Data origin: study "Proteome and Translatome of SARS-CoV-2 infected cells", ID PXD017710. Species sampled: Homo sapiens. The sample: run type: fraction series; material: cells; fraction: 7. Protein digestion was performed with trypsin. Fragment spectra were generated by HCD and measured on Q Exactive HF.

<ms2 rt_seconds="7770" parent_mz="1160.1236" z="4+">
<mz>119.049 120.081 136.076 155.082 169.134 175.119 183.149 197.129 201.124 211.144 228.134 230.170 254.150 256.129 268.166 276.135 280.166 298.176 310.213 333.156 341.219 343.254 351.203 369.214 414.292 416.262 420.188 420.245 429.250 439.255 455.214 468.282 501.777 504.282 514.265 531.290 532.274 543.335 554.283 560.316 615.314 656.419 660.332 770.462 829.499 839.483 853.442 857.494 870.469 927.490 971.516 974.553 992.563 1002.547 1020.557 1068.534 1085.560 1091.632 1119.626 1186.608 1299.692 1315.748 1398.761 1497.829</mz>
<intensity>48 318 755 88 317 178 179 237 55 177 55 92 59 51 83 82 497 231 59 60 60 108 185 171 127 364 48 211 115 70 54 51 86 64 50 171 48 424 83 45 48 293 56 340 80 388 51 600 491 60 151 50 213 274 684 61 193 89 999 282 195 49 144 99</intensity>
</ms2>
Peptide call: (tmt)-LAELNSYVPVTAYTGPLVEDFLSGFQVVVLTNTPLEDQLR
Assignment confidence: firm, 99%
Mods: a TMT 6/10/11-plex tag on the N-terminus; Theoretical neutral mass: 4636.4519 Da; Error: +2.9 ppm; Cleavages seen: 20 of 39; Source protein: Ubiquitin-like modifier-activating enzyme 1 (UBA1, P22314); Residues: 135-174; Neutral mass: 4636.465 Da; Order not shown by the fragments: P9-V10, T11-V27, P34-L35, Q38-L39
Assigned peaks:
120.08: immonium F
136.08: immonium Y
155.08: GP internal
169.13: VP-28 internal
175.12: y1
183.15: PL-28 internal
197.13: VP internal
201.12: VT internal
211.14: PL internal
228.13: LN internal
230.17: intact tag
256.13: TGP internal
268.17: GPL internal
276.14: FQ internal
280.17: PVT-18 internal
298.18: PVT internal
310.21: PLV internal
333.16: GFQ internal
343.25: b1
369.21: PVTA internal
414.29: b2
416.26: y3
420.19: SGFQ internal
439.26: PLVE internal
455.21: PLED internal
514.27: y4-17
531.29: y4
532.27: PVTAY internal
543.34: b3
554.28: PLVED internal
656.42: b4
660.33: y5
770.46: b5
829.50: a6
839.48: b6-18
853.44: y7-17
857.49: b6
870.47: y7
971.52: y8
992.56: a7
1002.55: b7-18
1020.56: b7
1068.53: y9-17
1085.56: y9
1091.63: a8
1119.63: b8
1186.61: y10
1299.69: y11
1315.75: b10
1398.76: y12
1497.83: y13